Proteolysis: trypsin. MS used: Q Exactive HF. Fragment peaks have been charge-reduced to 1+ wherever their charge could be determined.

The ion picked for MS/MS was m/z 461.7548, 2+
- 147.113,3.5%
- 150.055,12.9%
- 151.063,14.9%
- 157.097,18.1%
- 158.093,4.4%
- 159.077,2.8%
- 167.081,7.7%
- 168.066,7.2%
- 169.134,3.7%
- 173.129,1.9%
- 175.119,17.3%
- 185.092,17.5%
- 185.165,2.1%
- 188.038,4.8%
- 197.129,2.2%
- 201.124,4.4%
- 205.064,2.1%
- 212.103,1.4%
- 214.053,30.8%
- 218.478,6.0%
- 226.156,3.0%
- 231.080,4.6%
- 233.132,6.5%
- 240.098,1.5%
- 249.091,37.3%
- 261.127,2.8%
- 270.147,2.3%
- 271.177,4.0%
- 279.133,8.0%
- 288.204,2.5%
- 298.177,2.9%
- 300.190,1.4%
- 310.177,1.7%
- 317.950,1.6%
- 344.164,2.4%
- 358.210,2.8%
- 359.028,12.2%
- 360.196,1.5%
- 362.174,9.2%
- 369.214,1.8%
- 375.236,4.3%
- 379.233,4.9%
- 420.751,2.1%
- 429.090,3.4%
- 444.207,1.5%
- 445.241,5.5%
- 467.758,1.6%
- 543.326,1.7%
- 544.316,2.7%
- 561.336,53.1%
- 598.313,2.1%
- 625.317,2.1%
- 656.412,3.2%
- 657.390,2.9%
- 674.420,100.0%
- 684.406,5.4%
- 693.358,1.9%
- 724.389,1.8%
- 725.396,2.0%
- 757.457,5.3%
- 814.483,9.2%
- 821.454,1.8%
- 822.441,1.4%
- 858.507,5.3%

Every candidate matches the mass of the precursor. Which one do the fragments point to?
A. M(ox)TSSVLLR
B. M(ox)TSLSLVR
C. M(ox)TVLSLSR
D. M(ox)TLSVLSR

Answer: D

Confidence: probable, 90%
Alternatives: M(ox)TLSVSLR (outside chance, 5%)
Peak annotations, assuming the first: 674.420 y6, 561.336 y5, 249.091 b2, 185.092 b2-CH4SO, 175.119 y1, 362.174 b3, 757.457 y7-H2O, 379.233 y7-H2O++, 231.080 b2-H2O, 201.124 int LS, 158.093 y1-NH3, 375.236 y3, 656.412 y6-H2O, 298.177 b3-CH4SO, 657.390 y6-NH3, 358.210 y3-NH3, 344.164 b3-H2O, 173.129 int LS-CO, 543.326 y5-H2O, 300.190 int LSV